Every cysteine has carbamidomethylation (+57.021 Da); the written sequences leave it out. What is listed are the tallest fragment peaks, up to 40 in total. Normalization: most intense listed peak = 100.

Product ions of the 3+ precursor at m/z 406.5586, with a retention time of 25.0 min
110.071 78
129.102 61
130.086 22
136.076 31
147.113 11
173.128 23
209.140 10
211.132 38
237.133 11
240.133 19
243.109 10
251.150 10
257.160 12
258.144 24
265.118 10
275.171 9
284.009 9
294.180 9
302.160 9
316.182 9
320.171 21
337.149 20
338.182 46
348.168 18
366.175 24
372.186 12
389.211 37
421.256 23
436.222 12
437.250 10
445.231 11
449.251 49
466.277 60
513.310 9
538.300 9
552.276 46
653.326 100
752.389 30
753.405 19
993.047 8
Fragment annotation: y5 at 653.326, imm(H) at 110.071, y1-H2O at 129.102, b4 at 466.277, b4-NH3 at 449.251, y4 at 552.276, int(SLH) at 338.182, y3 at 389.211, imm(Y) at 136.076, y6 at 752.389, y2-NH3 at 258.144, y1-NH3 at 130.086, int(SLH-H2O) at 320.171, y2-H2O at 257.160, y7-H2O^2 at 436.222, y3-NH3 at 372.186, y7^2 at 445.231, y1 at 147.113, int(HV) at 237.133, int(TY) at 265.118, int(SLHV) at 437.250, int(LH) at 251.150, int(HV-CO) at 209.140, int(NQ) at 243.109, y2 at 275.171
Hits:
* KSLHVTYNQK - 0.99
Mods: none
Formula: C54H88N16O16
Mass error: -2.0 ppm
Intensity explained: 75%
Bonds covered: 7 of 9
Measured neutral mass: 1216.654 Da
Order not shown by the fragments: K1-L3

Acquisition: Origin (species): Homo sapiens. Fragmentation by HCD.